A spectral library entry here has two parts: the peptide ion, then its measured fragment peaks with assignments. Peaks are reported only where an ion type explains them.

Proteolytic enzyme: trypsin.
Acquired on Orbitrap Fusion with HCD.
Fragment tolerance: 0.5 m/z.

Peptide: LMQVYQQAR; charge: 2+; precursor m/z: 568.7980
(136.10 47.3) (immonium Y)
(175.11 34.6) (y1)
(217.11 77.8) (a2)
(245.10 46.2) (b2)
(246.11 25.9) (y2)
(373.08 73.4) (b3)
(502.22 44.3) (y4)
(512.45 22.8) (y8^2)
(635.23 22.2) (b5)
(665.24 89.6) (y5)
(666.25 35.1) (y5+i)
(764.31 72.4) (y6)
(765.34 35.0) (y6+i)
(875.38 21.2) (y7-NH3)
(876.38 14.8) (y7-NH3+i)
(891.41 11.2) (b7)
(892.39 100.0) (y7)
(893.35 34.5) (y7+i)
(1023.46 10.8) (y8)
Estimated probability: 99%